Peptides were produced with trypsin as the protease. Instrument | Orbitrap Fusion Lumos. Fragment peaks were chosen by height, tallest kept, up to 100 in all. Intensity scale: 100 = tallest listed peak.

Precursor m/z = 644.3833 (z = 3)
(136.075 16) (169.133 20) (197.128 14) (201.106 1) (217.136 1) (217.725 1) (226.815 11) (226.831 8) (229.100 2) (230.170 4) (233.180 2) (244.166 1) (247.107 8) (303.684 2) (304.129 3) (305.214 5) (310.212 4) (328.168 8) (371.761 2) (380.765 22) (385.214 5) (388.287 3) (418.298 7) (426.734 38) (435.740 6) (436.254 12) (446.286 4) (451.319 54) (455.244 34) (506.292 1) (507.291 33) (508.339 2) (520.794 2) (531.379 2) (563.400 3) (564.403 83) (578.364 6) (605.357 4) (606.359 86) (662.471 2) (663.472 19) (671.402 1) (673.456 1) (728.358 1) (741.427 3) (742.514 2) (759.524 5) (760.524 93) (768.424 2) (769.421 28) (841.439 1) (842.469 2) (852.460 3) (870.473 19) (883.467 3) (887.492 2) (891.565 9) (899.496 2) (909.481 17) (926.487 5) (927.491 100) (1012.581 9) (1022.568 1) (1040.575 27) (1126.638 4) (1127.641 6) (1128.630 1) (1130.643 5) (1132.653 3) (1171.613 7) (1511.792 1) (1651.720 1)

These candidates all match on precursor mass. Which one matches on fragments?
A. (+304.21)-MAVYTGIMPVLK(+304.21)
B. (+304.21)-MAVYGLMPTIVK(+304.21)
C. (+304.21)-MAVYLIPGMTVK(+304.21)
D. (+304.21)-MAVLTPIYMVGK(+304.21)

A, which is (+304.21)-MAVYTGIMPVLK(+304.21).

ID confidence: 99%
Explained peaks: imm(Y) 136.075, int. PV-28 169.133, int. PV 197.128, int. MP-28 201.106, int. MP 229.100, tag ion 305.214, int. PVL 310.212, int. MPV 328.168, y4^2 380.765, b1 436.254, y5^2 446.286, y1 451.319, b2 507.291, y2 564.403, a3 578.364, b3 606.359, y3 663.472, a4 741.427, y4-18 742.514, y4 760.524, b4 769.421, a5 842.469, b5-18 852.460, b5 870.473, y5 891.565, a6 899.496, b6-18 909.481, b6 927.491, a7 1012.581, b7-18 1022.568, b7 1040.575, b8 1171.613